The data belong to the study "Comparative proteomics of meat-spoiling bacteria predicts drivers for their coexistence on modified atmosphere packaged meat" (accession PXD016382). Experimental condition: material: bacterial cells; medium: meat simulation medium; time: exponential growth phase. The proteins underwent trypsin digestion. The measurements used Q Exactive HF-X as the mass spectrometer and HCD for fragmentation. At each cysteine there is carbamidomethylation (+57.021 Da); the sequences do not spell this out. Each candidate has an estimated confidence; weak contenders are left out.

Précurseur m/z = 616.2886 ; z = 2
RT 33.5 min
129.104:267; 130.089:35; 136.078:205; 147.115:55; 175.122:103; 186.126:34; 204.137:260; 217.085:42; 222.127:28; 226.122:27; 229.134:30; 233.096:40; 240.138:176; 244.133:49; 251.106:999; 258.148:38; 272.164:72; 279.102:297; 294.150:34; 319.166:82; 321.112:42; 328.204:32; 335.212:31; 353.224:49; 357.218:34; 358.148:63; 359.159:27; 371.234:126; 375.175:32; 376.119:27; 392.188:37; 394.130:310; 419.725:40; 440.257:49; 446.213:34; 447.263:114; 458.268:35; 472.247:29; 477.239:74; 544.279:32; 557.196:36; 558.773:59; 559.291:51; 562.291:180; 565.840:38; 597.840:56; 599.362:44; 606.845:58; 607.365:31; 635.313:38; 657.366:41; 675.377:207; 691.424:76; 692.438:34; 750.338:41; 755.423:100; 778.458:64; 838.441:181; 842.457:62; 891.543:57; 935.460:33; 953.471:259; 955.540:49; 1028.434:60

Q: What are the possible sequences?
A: DYDYLDKDGK (99%)

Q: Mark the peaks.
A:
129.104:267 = y1-H2O; 130.089:35 = y1-NH3; 136.078:205 = Imm-Y; 147.115:55 = y1; 175.122:103 = ?; 186.126:34 = y2-H2O; 204.137:260 = y2; 217.085:42 = ?; 222.127:28 = ?; 226.122:27 = ?; 229.134:30 = ?; 233.096:40 = ?; 240.138:176 = ?; 244.133:49 = DK internal; 251.106:999 = a2; 258.148:38 = ?; 272.164:72 = ?; 279.102:297 = b2; 294.150:34 = ?; 319.166:82 = y3; 321.112:42 = ?; 328.204:32 = ?; 335.212:31 = ?; 353.224:49 = ?; 357.218:34 = LDK internal; 358.148:63 = ?; 359.159:27 = DKD internal; 371.234:126 = ?; 375.175:32 = ?; 376.119:27 = b3-H2O; 392.188:37 = DYL internal; 394.130:310 = b3; 419.725:40 = y7++; 440.257:49 = ?; 446.213:34 = ?; 447.263:114 = y4; 458.268:35 = ?; 472.247:29 = LDKD internal; 477.239:74 = y8++; 544.279:32 = y5-H2O; 557.196:36 = b4; 558.773:59 = y9++; 559.291:51 = ?; 562.291:180 = y5; 565.840:38 = ?; 597.840:56 = ?; 599.362:44 = ?; 606.845:58 = ?; 607.365:31 = ?; 635.313:38 = ?; 657.366:41 = y6-H2O; 675.377:207 = y6; 691.424:76 = ?; 692.438:34 = ?; 750.338:41 = ?; 755.423:100 = ?; 778.458:64 = ?; 838.441:181 = y7; 842.457:62 = ?; 891.543:57 = ?; 935.460:33 = y8-H2O; 953.471:259 = y8; 955.540:49 = ?; 1028.434:60 = b8

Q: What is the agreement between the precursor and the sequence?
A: Referenced to the computed m/z of 616.2775, the error is +18.0 ppm.

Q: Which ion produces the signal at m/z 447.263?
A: At m/z 447.263 the ion is y4, which denotes the last 4 residues (KDGK), charge 1+.

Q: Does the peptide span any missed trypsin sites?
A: Total missed: 1 (after K7).